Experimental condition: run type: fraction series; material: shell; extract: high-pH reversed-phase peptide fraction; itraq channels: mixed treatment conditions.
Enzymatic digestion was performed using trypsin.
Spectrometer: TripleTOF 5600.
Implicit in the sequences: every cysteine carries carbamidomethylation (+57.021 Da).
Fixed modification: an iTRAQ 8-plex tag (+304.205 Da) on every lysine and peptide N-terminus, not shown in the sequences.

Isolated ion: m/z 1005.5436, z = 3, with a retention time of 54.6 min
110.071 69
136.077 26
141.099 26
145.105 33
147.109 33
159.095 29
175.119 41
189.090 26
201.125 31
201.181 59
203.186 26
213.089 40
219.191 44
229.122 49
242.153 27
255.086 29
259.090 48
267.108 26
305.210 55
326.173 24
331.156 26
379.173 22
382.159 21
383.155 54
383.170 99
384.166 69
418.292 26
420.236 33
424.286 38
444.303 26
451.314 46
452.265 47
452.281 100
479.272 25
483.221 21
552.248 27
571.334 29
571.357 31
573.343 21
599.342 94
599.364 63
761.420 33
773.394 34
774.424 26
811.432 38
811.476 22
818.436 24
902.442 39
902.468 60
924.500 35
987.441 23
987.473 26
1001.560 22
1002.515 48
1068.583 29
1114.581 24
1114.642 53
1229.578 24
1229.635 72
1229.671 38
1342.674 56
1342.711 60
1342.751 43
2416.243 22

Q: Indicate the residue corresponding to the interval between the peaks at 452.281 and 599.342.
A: Gap 147.061: phenylalanine (F), residue mass 147.068.

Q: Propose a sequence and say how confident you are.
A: FFPDLSGPALDAHLDLVEAEELGVR - 99%

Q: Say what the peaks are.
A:
110.071	immonium H
175.119	y1
326.173	int(PDL)
424.286	a1
452.281	b1
571.357	a2
573.343	y5
599.342	b2
811.432	b4
902.468	y8
924.500	b5
1002.515	y19(2+)
1068.583	b7
1229.635	y11
1342.674	b22(2+)
1342.711	y12
2416.243	y23